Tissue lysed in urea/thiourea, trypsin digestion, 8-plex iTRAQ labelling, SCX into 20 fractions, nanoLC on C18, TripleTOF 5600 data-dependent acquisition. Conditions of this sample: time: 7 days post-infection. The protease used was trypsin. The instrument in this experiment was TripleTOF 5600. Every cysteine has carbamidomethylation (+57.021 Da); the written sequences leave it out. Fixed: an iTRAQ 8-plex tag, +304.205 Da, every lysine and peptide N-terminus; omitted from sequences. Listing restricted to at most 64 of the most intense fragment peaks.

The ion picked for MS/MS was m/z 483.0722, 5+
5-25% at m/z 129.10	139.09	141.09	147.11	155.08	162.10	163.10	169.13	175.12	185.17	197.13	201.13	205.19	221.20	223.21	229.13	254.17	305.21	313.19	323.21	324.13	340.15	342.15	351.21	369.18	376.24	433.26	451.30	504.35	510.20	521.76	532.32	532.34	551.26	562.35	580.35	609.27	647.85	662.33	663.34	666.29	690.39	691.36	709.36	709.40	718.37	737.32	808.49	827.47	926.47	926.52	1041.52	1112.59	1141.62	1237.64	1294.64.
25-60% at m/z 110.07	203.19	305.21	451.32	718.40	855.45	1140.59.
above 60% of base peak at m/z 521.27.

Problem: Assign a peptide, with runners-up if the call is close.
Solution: AGVGEHADVPGPVIVEEK
P(correct): 0.99
Other possibilities: none in contention

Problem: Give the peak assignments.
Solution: 521.27 b_8++, 1140.59 b_9, 110.07 imm H, 718.40 b_5, 451.32 y_1, 855.45 b_6, 376.24 b_1, 169.13 int. VP-CO, 709.40 y_3, 1041.52 b_8, 1112.59 a_9, 433.26 b_2, 324.13 int. GEH, 647.85 b_11++, 562.35 y_2-H2O, 305.21 tag ion, 504.35 a_3, 197.13 int. VP, 532.34 b_3, 827.47 a_6, 1237.64 b_10, 808.49 y_4

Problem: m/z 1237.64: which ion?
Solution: The peak at m/z 1237.64 is the ion b_10, which here means the first 10 residues (AGVGEHADVP), charge 1+.

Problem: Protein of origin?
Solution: Titin (TTN, A0ABI8A553), residues 25062 to 25079.